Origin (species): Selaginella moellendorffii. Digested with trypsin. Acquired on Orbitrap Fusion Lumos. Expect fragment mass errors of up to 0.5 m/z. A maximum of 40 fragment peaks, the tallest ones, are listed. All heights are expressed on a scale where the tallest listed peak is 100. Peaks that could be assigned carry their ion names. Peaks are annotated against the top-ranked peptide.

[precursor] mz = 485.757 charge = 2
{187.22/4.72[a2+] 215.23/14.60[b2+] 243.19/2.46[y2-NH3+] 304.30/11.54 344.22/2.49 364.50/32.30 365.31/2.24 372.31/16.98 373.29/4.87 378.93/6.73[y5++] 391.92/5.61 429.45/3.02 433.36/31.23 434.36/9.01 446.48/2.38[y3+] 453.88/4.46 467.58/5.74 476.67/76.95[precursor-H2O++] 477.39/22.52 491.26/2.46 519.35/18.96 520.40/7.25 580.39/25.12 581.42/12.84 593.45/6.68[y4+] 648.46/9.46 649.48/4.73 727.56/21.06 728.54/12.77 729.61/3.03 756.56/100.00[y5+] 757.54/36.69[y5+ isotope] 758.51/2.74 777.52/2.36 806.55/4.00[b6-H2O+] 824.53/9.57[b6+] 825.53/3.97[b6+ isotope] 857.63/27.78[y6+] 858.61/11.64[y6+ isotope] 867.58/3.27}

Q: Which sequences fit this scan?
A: ITYM[+15.9949]WIK
Confidence in the match: 0.99

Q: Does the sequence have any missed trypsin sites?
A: No.

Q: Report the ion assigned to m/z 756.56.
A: m/z 756.56 is identified as y5+, representing the last 5 residues (YMWIK), charge 1+.

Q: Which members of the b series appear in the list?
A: b2 and b6.

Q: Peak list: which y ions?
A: y3, y4, y5 and y6.